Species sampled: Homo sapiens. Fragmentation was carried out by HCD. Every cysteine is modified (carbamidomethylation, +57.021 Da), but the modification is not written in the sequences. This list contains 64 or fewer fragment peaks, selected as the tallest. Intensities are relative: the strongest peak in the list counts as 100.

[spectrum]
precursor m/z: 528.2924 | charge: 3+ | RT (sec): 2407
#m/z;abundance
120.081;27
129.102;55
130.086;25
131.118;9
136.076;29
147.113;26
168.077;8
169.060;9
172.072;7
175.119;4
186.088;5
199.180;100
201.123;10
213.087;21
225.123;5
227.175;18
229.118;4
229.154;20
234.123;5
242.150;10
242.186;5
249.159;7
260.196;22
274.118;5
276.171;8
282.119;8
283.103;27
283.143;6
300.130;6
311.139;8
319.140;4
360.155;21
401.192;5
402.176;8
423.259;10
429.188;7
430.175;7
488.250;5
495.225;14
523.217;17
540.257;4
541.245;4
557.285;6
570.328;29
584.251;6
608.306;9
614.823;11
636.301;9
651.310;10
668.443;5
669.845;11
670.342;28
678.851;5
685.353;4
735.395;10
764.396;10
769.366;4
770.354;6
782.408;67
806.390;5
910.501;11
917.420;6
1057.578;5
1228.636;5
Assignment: ILQGNFKPDFYLK
Probability correct: 99%
Modifications: none
Elemental formula: C77H115N17O19
Calculated monoisotopic mass: 1581.8555 Da
Precursor mass error: -0.1 ppm
Intensity explained: 74%
Backbone bonds with an ion: 11 of 12
Observed mass: 1581.855 Da
Residues whose order the peaks leave open: G4-N5
Assignments:
120.081 imm. F
129.102 y1-H2O
130.086 y1-NH3
136.076 imm. Y
147.113 y1
172.072 internal GN
186.088 internal QG
199.180 a2
213.087 internal PD
227.175 b2
242.150 internal LQ
242.186 y2-H2O
260.196 y2
276.171 internal FK
283.143 internal FY-CO
300.130 internal QGN
311.139 internal FY
319.140 internal GNF
360.155 internal PDF
423.259 y3
488.250 internal FKPD
523.217 internal PDFY
570.328 y4
614.823 y10^2+
636.301 internal PDFYL
669.845 y11-H2O^2+
670.342 y11-NH3^2+
678.851 y11^2+
685.353 y5
735.395 y12^2+
764.396 y6-H2O
782.408 y6
910.501 y7
1057.578 y8
1228.636 y10